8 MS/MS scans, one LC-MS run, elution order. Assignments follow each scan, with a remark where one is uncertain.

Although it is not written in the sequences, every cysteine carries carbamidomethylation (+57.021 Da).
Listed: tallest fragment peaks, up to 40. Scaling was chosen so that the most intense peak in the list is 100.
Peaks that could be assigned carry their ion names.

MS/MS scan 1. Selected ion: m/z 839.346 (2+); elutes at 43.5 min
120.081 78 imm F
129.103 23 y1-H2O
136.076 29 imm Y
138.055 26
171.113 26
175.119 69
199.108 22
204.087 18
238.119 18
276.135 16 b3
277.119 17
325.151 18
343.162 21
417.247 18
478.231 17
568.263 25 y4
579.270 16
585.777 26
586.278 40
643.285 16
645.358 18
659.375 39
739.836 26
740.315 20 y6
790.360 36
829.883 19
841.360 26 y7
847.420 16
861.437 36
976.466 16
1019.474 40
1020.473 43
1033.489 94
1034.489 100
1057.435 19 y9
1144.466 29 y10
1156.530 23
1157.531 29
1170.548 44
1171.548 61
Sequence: AGFEESSETGDYEEK
P(correct): 0.90
Monoisotopic mass: 1676.6690 Da

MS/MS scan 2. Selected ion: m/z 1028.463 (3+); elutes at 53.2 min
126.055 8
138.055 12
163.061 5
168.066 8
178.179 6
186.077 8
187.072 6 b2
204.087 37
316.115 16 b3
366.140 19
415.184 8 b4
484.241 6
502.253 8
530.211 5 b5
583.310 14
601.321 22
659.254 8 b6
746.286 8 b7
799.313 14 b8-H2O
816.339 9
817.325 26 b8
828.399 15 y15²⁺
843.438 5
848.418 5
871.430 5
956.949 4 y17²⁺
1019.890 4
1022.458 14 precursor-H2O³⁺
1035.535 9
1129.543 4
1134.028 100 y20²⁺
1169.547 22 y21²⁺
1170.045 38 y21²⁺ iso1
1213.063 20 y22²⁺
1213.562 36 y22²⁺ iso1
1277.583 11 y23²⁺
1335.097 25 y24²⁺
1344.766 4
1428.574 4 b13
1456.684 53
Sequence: GEEVDQ(deam)SAPEQEQPATVSHEEEQ(deam)ASTIR
P(correct): 0.90
Monoisotopic mass: 3082.3487 Da

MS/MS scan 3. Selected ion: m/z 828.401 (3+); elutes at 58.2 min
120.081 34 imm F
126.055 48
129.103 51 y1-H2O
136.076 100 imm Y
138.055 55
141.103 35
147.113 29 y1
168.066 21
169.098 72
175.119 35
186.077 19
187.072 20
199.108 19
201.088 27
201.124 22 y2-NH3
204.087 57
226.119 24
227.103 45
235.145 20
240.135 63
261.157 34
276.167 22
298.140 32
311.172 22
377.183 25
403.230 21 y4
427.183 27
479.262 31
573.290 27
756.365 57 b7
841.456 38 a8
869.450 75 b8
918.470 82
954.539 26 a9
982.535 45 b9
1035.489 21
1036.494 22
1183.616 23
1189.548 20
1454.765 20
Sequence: TSRPENAIIYSN(deam)NEDFQVGQAK isolated at M+1
P(correct): 0.50
Other contenders: TSRPENAIIYSN(deam)NEDFQ(deam)VGQAK [0.10]; TSRPENAIIYSNN(deam)EDFQ(deam)VGQAK [0.10]; TSRPENAIIYSN(deam)N(deam)EDFQVGQAK [0.10]

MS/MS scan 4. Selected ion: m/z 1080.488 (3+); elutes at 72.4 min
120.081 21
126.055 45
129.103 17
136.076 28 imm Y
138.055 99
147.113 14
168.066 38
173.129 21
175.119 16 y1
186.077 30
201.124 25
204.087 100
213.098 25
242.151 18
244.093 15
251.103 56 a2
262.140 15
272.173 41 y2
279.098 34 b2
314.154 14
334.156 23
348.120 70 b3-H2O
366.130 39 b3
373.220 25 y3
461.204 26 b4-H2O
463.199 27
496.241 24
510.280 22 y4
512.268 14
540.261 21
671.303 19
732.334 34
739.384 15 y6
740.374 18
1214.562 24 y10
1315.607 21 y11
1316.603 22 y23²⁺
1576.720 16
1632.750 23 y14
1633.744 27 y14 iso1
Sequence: DYSLQ(deam)IQNVDVTDDGPYTCSVQ(deam)TQHTPR
P(correct): 0.30
Other contenders: DYSLQ(deam)IQNVDVTDDGPYTCSVQTQ(deam)HTPR [0.30]; DYSLQIQNVDVTDDGPYTCSVQTQ(deam)HTPR isolated at M+1 [0.15]

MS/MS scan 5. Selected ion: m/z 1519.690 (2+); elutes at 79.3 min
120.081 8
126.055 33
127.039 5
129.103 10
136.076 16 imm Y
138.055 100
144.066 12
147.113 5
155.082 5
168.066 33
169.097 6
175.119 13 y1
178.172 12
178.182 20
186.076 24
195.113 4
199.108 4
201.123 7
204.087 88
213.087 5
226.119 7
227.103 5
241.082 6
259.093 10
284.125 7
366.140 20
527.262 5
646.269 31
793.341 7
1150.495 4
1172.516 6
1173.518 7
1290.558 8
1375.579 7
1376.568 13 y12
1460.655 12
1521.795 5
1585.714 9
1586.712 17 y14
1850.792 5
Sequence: LLNQEEGEYYNVPIPEGDEEGN(deam)MELR
P(correct): 0.15
Other contenders: LLNQEEGEYYN(deam)VPIPEGDEEGNMELR [0.15]; LLNQ(deam)EEGEYYNVPIPEGDEEGNMELR [0.10]; LLN(deam)QEEGEYYNVPIPEGDEEGNMELR [0.05]
The fragments leave the site open.

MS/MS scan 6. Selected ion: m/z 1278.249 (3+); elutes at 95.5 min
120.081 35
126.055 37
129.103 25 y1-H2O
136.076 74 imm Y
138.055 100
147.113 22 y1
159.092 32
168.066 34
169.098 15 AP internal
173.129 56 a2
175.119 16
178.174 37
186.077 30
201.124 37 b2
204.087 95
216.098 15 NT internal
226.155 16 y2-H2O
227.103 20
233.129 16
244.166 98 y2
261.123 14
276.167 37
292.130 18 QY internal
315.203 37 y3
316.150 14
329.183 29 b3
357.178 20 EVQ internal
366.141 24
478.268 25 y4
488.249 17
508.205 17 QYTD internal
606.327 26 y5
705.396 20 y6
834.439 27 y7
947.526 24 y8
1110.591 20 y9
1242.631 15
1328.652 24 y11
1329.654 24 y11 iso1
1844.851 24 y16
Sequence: SIQYTDAGEYICTASNTIGQ(deam)DSQSMYLEVQYAPK
P(correct): 0.40
Other contenders: SIQYTDAGEYICTASNTIGQDSQ(deam)SMYLEVQYAPK [0.35]
The fragments leave the site open.

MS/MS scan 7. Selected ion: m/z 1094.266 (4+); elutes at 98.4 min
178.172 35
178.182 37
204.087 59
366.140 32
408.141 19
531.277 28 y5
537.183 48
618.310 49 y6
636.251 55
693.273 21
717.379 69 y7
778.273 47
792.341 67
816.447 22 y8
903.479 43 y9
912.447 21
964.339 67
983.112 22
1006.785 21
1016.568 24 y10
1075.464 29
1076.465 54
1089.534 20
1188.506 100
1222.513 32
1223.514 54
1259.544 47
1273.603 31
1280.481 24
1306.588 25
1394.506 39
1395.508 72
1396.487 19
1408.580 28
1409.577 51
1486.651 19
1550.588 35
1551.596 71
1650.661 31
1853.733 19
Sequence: T(ph)QEPAEPQKDELLGFTDQSFSPEDAESLSVLSVVSPDTAK isolated at M+2
P(correct): 0.20
Other contenders: T(ph)Q(deam)EPAEPQKDELLGFTDQSFSPEDAESLSVLSVVSPDTAK isolated at M+1 [0.10]; T(ph)QEPAEPQ(deam)KDELLGFTDQSFSPEDAESLSVLSVVSPDTAK isolated at M+1 [0.10]; T(ph)QEPAEPQKDELLGFTDQ(deam)SFSPEDAESLSVLSVVSPDTAK isolated at M+1 [0.10]
The 1 Da shift has two readings: isotope or deamidation.

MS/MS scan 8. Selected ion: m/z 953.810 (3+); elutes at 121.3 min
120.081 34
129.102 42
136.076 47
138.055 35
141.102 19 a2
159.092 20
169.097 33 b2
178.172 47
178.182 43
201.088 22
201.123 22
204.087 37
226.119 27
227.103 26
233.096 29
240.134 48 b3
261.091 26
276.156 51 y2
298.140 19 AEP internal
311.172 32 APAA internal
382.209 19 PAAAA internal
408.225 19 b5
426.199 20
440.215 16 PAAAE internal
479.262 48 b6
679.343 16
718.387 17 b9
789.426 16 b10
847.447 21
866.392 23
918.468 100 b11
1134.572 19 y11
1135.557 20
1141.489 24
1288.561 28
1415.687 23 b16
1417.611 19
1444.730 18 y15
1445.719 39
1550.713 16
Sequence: APAPAAPAAAEPQ(deam)AEAPAAAASSEQSVAVKE
P(correct): 0.55
Other contenders: APAPAAPAAAEPQAEAPAAAASSEQ(deam)SVAVKE [0.20]; APAPAAPAAAEPQAEAPAAAASSEQSVAVKE isolated at M+1 [0.05]

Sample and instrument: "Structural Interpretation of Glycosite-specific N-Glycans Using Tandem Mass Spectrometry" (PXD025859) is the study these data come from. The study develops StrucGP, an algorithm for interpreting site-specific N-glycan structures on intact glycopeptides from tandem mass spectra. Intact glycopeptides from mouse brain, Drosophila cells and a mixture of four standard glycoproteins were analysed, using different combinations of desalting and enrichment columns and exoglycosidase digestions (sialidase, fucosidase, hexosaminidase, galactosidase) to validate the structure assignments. Sample details: organism: Mus musculus; material: brain; treatment: sialidase. Proteins were digested with trypsin. The fragmentation method was HCD, and the measurements were made on Orbitrap Fusion Lumos.